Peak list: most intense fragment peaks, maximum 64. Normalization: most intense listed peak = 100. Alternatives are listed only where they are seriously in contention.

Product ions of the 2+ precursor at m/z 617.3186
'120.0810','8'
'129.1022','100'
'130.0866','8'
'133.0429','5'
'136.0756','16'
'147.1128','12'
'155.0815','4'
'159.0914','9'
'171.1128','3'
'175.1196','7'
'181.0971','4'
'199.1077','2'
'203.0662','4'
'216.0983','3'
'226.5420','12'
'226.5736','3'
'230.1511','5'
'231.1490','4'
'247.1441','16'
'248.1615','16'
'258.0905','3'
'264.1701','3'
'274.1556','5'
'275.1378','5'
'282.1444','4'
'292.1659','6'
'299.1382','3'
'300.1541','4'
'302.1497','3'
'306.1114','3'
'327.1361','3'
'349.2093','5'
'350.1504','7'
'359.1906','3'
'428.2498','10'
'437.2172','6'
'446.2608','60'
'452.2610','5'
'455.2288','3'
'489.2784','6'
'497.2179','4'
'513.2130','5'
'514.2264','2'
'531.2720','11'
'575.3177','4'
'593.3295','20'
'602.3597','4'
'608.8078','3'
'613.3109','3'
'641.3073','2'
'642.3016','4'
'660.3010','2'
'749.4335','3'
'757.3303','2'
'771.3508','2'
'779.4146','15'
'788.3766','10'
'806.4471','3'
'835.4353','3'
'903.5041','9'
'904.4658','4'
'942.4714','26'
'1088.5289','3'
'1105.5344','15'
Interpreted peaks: 120.08 -> imm(F), 129.10 -> y1-18, 130.09 -> y1-17, 136.08 -> imm(Y), 147.11 -> y1, 159.09 -> imm(W), 171.11 -> PT-28 internal, 181.10 -> PT-18 internal, 199.11 -> PT internal, 230.15 -> y2-18, 248.16 -> y2, 264.17 -> a2, 274.16 -> b2-18, 275.14 -> b2-17, 282.14 -> PTT-18 internal, 292.17 -> b2, 299.14 -> YY-28 internal, 300.15 -> PTT internal, 327.14 -> YY internal, 349.21 -> y3, 350.15 -> YW internal, 428.25 -> y4-18, 437.22 -> b3-18, 446.26 -> y4, 455.23 -> b3, 497.22 -> YWF internal, 513.21 -> YYW internal, 575.32 -> y5-18, 593.33 -> y5, 608.81 -> parent-17^2, 613.31 -> a4, 641.31 -> b4, 771.35 -> b5-17, 779.41 -> y6, 788.38 -> b5, 942.47 -> y7, 1105.53 -> y8
Best match: KYYWFPTTK - 99%
Modified residues: none
Molecular formula: C63H84N12O14
Calculated monoisotopic mass: 1232.6230 Da
Precursor error: -0.3 ppm
Intensity explained: 76%
Backbone bonds with an ion: 8 of 8
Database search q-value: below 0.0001
From protein: Uncharacterized protein (Ferpe_1343, H9UD27)
Position in protein: 266-274
Observed mass: 1232.623 Da
Residues the ladder does not order: none

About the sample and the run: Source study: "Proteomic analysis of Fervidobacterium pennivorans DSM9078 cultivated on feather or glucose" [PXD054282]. The sample material stems from Fervidobacterium pennivorans DSM 9078. The sample: strain: DSM 9078; genome: CP003260. Protease: trypsin. Mass spectrometer: Orbitrap Exploris 480.